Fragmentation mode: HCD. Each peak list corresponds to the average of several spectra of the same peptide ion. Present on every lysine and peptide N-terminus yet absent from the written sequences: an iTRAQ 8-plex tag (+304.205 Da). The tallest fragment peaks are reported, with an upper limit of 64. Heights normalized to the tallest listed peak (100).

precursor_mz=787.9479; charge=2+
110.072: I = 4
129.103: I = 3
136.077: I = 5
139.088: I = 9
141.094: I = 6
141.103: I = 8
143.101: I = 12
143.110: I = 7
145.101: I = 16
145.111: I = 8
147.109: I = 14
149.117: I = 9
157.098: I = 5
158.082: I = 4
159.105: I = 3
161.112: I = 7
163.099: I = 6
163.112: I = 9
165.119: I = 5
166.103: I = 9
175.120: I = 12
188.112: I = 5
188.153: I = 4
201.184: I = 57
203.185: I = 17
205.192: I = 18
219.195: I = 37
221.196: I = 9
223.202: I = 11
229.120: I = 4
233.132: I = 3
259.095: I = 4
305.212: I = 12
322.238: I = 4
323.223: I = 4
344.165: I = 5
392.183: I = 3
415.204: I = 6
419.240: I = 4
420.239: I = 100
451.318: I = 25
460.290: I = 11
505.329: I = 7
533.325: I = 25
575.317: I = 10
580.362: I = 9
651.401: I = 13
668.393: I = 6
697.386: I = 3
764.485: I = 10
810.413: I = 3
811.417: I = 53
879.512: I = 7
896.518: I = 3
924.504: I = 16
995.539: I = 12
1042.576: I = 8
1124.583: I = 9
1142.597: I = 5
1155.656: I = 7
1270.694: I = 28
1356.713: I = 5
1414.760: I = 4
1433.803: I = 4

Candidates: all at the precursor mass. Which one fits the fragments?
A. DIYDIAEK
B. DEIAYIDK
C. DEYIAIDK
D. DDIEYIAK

Candidate A, DIYDIAEK. Per candidate, the matched b and y ions number 13 for A, 4 for B, 4 for C and 4 for D.

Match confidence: 99%
Assigned peaks: immonium Y at 136.08, int. DI at 229.12, tag ion at 305.21, int. IYD at 392.18, b1 at 420.24, y1 at 451.32, a2 at 505.33, b2 at 533.33, y2 at 580.36, y3 at 651.40, a3 at 668.39, y4 at 764.49, b4 at 811.42, y5 at 879.51, a5 at 896.52, b5 at 924.50, b6 at 995.54, y6 at 1042.58, b7 at 1124.58, y7 at 1155.66